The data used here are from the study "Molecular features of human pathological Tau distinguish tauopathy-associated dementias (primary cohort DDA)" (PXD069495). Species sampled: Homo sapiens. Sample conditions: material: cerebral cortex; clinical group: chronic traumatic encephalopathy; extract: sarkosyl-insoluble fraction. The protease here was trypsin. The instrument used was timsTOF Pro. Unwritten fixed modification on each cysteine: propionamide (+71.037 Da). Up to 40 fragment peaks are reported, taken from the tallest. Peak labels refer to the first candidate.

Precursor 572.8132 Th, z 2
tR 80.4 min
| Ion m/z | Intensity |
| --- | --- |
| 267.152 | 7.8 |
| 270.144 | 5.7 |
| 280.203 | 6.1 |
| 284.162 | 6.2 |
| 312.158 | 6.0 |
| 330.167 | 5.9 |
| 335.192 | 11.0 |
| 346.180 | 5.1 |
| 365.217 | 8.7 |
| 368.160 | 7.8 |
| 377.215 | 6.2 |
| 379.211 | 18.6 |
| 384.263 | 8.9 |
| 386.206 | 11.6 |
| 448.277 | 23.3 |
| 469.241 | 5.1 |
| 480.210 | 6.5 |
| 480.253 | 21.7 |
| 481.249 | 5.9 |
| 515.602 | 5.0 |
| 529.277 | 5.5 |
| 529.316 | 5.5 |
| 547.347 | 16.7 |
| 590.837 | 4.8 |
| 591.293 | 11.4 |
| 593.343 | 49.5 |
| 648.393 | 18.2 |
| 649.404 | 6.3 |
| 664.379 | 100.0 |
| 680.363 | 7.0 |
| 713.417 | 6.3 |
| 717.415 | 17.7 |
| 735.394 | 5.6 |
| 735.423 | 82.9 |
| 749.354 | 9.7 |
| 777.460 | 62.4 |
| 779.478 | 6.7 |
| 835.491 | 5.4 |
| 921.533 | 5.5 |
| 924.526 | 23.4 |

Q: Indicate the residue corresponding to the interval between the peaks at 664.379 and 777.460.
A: The spacing comes out at 113.081. That corresponds to leucine or isoleucine (L/I), residue mass 113.084.

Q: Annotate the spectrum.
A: 379.211 y3 +GFR, 480.253 y4 +T, 593.343 y5 +L, 664.379 y6 +A, 777.460 y7 +L, 924.526 y8 +F, 368.160 b3 +GYF, 481.249 b4 +L

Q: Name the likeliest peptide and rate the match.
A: GYFLALTGFR
Posterior probability: 0.99